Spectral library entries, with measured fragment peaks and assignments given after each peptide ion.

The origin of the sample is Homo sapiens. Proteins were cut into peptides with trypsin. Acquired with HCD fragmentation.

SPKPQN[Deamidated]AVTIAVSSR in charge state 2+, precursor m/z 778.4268
129.103	36	?
157.086	1	?
157.098	19	a2
157.110	1	y1-H2O
175.120	4	y1
185.093	28	b2
198.126	1	int(PQ-CO)
226.119	5	int(PQ)
226.156	24	int(PK)
294.953	2	?
295.178	12	b3-H2O
313.188	43	b3
336.203	1	?
341.146	1	int(PQN[Deamidated])
349.186	4	y3
385.258	5	?
410.241	3	b4
412.183	1	int(PQN[Deamidated]A)
448.254	1	y4
469.242	6	int(KPQN[Deamidated])
519.290	6	y5
538.302	5	b5
556.312	1	?
614.327	1	?
622.337	25	y12++
632.377	1	y6
653.328	13	b6
677.378	6	y13-H2O++
677.874	8	y13-NH3++
686.386	70	y13++
716.336	4	?
724.368	1	b7
733.418	7	y7
734.910	4	y14++
735.412	5	y14++ iso1
763.925	1	?
769.427	4	precursor-H2O++
769.927	9	precursor-NH3++
823.443	1	b8
832.494	9	y8
903.529	43	y9
972.548	2	?
1000.549	5	y10-H2O
1001.531	2	y10-NH3
1018.557	32	y10
1031.495	1	?
1146.610	7	y11
1207.683	3	b12
1225.664	2	y12-H2O
1226.674	6	?
1243.669	100	y12
1371.758	5	y13
1373.734	1	?
Confidence: 0.99

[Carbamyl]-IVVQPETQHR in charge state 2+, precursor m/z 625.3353
101.071	8	immonium Q
102.055	3	immonium E
110.072	30	immonium H
112.087	2	immonium R-NH3
117.102	7	?
120.081	2	?
126.128	6	?
127.125	7	?
127.131	12	?
128.128	9	?
129.102	47	a1
129.132	11	?
130.135	14	?
130.141	13	?
135.102	2	?
146.081	2	?
157.097	100	b1
158.093	3	y1-NH3
158.117	8	?
167.494	2	?
168.721	2	?
171.149	8	int(VV-CO)
175.119	35	y1
181.097	3	?
185.147	2	?
185.165	7	?
199.144	7	int(VV)
211.144	2	?
213.159	10	?
215.066	2	?
227.102	2	int(PE)
228.134	17	int(VQ)
228.171	7	a2
230.170	18	?
237.342	2	?
248.181	29	?
252.145	3	?
256.165	80	b2
272.171	3	?
295.151	2	y2-NH3
312.178	6	y2
331.221	2	?
355.233	9	b3
376.275	6	?
384.193	9	y6++
439.218	8	y7-H2O++
439.711	9	y7-NH3++
440.240	2	y3
477.322	8	?
480.236	3	?
541.286	14	y4
578.215	2	?
593.263	2	int(PETQH)
670.325	3	y5
670.467	2	?
738.534	2	?
767.379	71	y6
809.013	2	?
851.408	2	?
877.428	2	y7-H2O
878.414	7	y7-NH3
895.436	15	y7
905.876	2	?
994.505	12	y8
Confidence: 0.99